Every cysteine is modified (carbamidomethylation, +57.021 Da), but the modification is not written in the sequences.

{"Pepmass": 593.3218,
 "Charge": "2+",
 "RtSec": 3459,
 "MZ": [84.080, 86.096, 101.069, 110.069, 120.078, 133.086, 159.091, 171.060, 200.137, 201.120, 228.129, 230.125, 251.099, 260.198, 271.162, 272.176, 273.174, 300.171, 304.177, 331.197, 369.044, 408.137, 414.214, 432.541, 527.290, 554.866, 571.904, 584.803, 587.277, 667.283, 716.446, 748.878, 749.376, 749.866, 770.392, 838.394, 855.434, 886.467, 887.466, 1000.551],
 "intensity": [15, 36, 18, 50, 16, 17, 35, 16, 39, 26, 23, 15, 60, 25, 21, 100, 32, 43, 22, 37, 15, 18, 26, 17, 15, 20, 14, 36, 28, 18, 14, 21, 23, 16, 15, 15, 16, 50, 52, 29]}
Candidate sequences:
1) WINLNVDPSK, strong
Precursor error: +8.5 ppm | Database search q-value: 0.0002 | Protein: Uncharacterized protein (L484_004794, W9RYL9) | Residues: 251-260 | Observed mass: 1184.629 Da
Assignments: y3 = 331.197; y8 = 886.467; b2 = 300.171; b3 = 414.214; b7 = 855.434; a2 = 272.176; precursor-NH3++ = 584.803; imm(K-NH3) = 84.080; imm(L/I) = 86.096; imm(W) = 159.091; y8 M+1 = 887.466

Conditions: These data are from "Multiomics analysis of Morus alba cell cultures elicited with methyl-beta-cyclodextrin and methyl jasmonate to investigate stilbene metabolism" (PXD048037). Species of origin: Morus alba. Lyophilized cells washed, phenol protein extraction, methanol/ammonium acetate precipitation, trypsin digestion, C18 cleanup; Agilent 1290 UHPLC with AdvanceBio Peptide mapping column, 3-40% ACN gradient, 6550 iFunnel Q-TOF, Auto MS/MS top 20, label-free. Digest: trypsin. The spectra come from 6550 iFunnel Q-TOF LC/MS, and fragmentation was by CID.